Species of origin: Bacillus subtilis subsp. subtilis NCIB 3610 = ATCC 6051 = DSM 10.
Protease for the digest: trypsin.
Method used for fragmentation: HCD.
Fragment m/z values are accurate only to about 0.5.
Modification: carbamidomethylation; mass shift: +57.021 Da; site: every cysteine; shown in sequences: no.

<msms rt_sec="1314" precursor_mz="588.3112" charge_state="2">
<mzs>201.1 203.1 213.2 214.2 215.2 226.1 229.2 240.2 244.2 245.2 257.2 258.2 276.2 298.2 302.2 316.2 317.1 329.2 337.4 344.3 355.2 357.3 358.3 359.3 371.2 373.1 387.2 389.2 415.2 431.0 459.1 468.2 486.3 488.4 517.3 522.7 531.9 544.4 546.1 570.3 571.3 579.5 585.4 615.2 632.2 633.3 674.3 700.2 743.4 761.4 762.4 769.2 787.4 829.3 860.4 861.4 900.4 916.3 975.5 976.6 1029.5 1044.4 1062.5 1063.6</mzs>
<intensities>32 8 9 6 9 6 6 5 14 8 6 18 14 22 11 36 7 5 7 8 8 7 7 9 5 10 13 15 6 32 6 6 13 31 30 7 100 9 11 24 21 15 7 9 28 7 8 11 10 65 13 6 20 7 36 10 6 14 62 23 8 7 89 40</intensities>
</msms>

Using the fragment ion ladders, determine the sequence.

The precursor ion (m/z 588.3112, charge 2+) has a neutral mass of 1174.608 Da.

For the y series, read from the C-terminus and start from water plus a proton (19.018):
y2 276.2: +257.2 = perhaps A + W, or C(+57.02) + P, or E + K/Q, or R + T (order unknown)
y3 389.2: +113.0 = L/I
y4 517.3: +128.1 = K/Q
y5 632.2: +114.9 = D
y6 761.4: +129.2 = E
y7 860.4: +99.0 = V
y8 975.5: +115.1 = D
y9 1062.5: +87.0 = S
Spacing between the final y ion and MH+: 113.1 = L/I

b series read N-terminus first; origin at a proton (1.007):
b2 201.1: +200.1 = perhaps A + E, or L/I + S, or T + V (order unknown)
b3 316.2: +115.1 = D
b4 415.2: +99.0 = V
b5 544.4: +129.2 = E
b7 787.4: +243.0 = perhaps D + K/Q, or E + N, or G + W, or R + S (order unknown)
b8 900.4: +113.0 = L/I
b9 1029.5: +129.1 = E
From the final b ion to the full peptide (MH+, water subtracted): 128.1 = K/Q

The peptide matched here is ISDVEDKIEK; its mass is calculated as 1174.608 Da. The masses do not tell L from I or K from Q, so that choice is not read from the ladders.

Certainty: 0.99
Identified fragments:
276.2 → y2 +EK
389.2 → y3 +I
517.3 → y4 +K
632.2 → y5 +D
761.4 → y6 +E
860.4 → y7 +V
431.0 → y7²⁺
975.5 → y8 +D
488.4 → y8²⁺
1062.5 → y9 +S
531.9 → y9²⁺
201.1 → b2 +IS
316.2 → b3 +D
415.2 → b4 +V
544.4 → b5 +E
787.4 → b7 +DK
900.4 → b8 +I
1029.5 → b9 +E
258.2 → y2-H2O
371.2 → y3-H2O
743.4 → y6-H2O
1044.4 → y9-H2O
298.2 → b3-H2O
387.2 → a4
579.5 → parent-H2O²⁺
633.3 → y5 isotope
762.4 → y6 isotope
861.4 → y7 isotope
976.6 → y8 isotope
1063.6 → y9 isotope